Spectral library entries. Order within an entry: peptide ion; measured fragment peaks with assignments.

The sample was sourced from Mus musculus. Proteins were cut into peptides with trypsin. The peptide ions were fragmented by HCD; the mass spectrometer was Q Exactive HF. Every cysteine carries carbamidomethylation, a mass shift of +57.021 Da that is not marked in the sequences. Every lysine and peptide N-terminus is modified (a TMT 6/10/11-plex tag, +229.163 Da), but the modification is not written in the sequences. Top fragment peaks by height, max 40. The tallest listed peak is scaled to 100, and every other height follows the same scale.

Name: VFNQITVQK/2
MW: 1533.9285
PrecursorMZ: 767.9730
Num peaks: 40
120.08 8 imm(F)
136.08 2
173.15 2
175.12 2
188.16 6
229.17 2
230.17 100 intact tag
230.18 4
243.11 4 internal NQ
248.18 19
248.19 2
262.12 3 internal FN
263.11 2
301.24 27 a1
301.43 12
313.24 2
323.91 6
329.24 34 b1
376.27 15 y1
386.26 3
390.18 3 internal FNQ
430.82 3
476.31 12 b2
487.31 3 y2-NH3
504.33 20 y2
516.70 2
590.35 10 b3
603.40 2 y3
607.38 8
690.41 7 a4
704.45 12 y4
718.41 24 b4
725.71 5
817.53 3 y5
831.49 9 b5
914.53 3 b6-H2O
932.54 8 b6
1013.60 2 b7-H2O
1059.64 2 y7
1379.82 2
ID confidence: firm, 99%

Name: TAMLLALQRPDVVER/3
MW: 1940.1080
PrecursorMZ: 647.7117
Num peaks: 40
158.09 16 y1-NH3
173.15 7
175.12 100 y1
176.16 8
185.13 8 internal LA
203.08 8 internal AM
213.09 13 internal PD
226.12 8
230.17 83 intact tag
230.18 10
248.18 34
268.14 7
269.12 12
287.13 10 y2-NH3
301.42 20
303.22 8 a1
304.16 8 y2
312.16 14 internal PDV
323.91 30
331.22 14 b1
343.25 10
376.28 10
402.25 28 b2
403.23 9 y3
413.85 7
430.82 26
433.30 12
442.32 17
490.82 22
502.30 51 y4
509.80 12
533.30 48 b3
541.39 21
714.38 27 y6
720.41 8 b11 2+
720.92 27
759.46 25 b5
830.50 22 b6
1095.60 7
1283.70 7
ID confidence: firm, 99%

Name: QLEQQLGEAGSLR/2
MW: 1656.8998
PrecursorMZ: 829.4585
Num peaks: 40
134.99 5
155.08 4
158.09 17 y1-NH3
173.15 6
175.12 55 y1
176.16 12
188.16 14
210.03 23
230.17 100 intact tag
230.18 8
247.20 9
248.18 66
248.19 6
257.12 5 internal QQ
262.15 6
271.18 6 y2-NH3
301.43 35
330.23 22 a1
358.23 43 b1
371.19 5 internal LEQ
376.28 10
382.17 6
392.22 5
471.31 21 b2
473.33 14
499.25 5 internal LEQQ
503.29 25 y5
600.36 36 b3
689.36 6 y7
725.66 10
728.41 20 b4
802.44 6 y8
856.47 21 b5
1058.56 12 y10
1155.62 4 b8
1187.60 5 y11
1300.68 14 y12
1499.78 18
1501.78 15
1503.78 13
ID confidence: firm, 99%